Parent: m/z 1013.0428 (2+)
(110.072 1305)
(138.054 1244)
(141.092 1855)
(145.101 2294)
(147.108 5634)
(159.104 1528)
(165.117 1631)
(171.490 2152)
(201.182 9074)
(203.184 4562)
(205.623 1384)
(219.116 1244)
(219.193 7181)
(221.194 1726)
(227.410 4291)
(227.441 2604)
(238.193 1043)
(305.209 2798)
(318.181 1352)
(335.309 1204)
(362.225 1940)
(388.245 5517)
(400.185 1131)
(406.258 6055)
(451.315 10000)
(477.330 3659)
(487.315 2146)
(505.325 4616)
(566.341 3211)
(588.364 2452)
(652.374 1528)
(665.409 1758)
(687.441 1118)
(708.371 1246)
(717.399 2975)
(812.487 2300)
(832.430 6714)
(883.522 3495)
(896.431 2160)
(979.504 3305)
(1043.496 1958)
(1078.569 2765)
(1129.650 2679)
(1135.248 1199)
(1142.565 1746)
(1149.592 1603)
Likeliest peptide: [+304.2054]-TVM[+15.9949]EN[+0.9840]FVAFVDK[+304.2054]
ID confidence: 0.98
Modifications: an iTRAQ 8-plex tag on the N-terminus, oxidation on M3, deamidation on N5 and an iTRAQ 8-plex tag on K12 | Calculated monoisotopic mass: 2024.0750 Da | Backbone bonds with an ion: 9 of 11 | Measured neutral mass: 2024.071 Da | Order not fixed by the main ion series: M3-N5
Assignments: 305.209 [intact tag], 318.181 [int. FVA], 406.258 [b1], 451.315 [y1], 477.330 [a2], 487.315 [b2-H2O], 505.325 [b2], 566.341 [y2], 588.364 [b3-CH4SO], 665.409 [y3], 812.487 [y4], 832.430 [b5-CH4SO], 883.522 [y5], 896.431 [b5], 979.504 [b6-CH4SO], 1043.496 [b6], 1078.569 [b7-CH4SO], 1129.650 [y7], 1142.565 [b7]

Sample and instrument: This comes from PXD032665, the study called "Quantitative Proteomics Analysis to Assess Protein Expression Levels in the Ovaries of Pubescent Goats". Taxonomy: Capra hircus. Sample details: strain: Anhui white goat; material: ovary; itraq mix: prepubertal and pubertal ovaries. Digestion enzyme: trypsin. Acquisition was done on Q Exactive HF.